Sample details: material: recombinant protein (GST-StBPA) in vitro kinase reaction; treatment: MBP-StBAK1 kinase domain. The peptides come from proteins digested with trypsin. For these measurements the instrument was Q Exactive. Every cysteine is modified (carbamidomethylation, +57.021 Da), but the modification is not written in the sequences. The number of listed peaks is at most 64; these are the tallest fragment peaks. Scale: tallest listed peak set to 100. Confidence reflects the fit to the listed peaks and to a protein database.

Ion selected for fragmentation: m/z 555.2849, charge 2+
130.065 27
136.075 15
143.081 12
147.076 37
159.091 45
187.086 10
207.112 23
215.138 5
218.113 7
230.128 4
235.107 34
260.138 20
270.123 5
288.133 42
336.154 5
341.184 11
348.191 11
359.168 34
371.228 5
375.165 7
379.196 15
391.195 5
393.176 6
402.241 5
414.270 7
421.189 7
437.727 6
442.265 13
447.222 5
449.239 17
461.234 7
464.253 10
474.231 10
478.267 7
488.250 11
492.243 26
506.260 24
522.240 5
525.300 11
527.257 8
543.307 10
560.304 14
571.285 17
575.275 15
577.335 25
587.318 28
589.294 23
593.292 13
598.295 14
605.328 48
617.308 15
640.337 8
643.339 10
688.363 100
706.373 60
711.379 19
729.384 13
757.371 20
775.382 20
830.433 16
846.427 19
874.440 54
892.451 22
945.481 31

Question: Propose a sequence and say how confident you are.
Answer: YALTGVTWAAG
Est. probability: 99%

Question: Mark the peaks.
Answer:
- 136.08: Y immonium
- 143.08: int. AA
- 147.08: y2
- 159.09: W immonium
- 207.11: a2
- 215.14: int. LT
- 218.11: y3
- 235.11: b2
- 260.14: int. TW-CO
- 270.12: int. TW-H2O
- 288.13: int. TW
- 348.19: b3
- 359.17: int. TWA
- 371.23: int. LTGV
- 449.24: b4
- 478.27: a5
- 488.25: b5-H2O
- 506.26: b5
- 577.34: a6
- 587.32: b6-H2O
- 605.33: b6
- 688.36: b7-H2O
- 706.37: b7
- 874.44: b8-H2O
- 892.45: b8
- 945.48: b9-H2O